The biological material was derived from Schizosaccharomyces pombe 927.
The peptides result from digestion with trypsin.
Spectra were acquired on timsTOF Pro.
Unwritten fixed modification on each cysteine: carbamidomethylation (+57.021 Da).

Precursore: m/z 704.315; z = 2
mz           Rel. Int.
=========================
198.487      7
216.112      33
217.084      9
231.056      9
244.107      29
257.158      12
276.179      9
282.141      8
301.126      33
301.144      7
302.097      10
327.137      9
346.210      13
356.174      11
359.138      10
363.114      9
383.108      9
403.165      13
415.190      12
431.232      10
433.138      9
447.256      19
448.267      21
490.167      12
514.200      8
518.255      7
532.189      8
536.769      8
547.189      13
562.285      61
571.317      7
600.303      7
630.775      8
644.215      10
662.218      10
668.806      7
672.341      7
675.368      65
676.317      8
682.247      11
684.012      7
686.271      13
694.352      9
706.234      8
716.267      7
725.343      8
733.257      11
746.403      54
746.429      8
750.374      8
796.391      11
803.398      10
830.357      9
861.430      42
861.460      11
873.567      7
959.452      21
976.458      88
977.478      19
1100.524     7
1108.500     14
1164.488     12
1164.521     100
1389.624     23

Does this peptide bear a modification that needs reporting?
Nope.

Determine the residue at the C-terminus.
Lysine, written K.

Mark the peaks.
a2 at 216.112, b2 at 244.107, b3 at 301.126, int DDA at 302.097, y3 at 346.210, int MDDA at 433.138, y4 at 447.256, b5 at 547.189, y5 at 562.285, b6-H2O at 644.215, b6 at 662.218, y6 at 675.368, b7 at 733.257, y7 at 746.403, y8 at 861.430, y9 at 976.458, y11 at 1164.521

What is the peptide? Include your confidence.
GWGMDDAIDTAQK
Chance of being right: 0.99

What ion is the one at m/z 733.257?
m/z 733.257 corresponds to b7, i.e. the first 7 residues (GWGMDDA), charge 1+.

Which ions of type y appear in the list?
y3, y4, y5, y6, y7, y8, y9 and y11.

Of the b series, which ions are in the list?
b2, b3, b5, b6 and b7.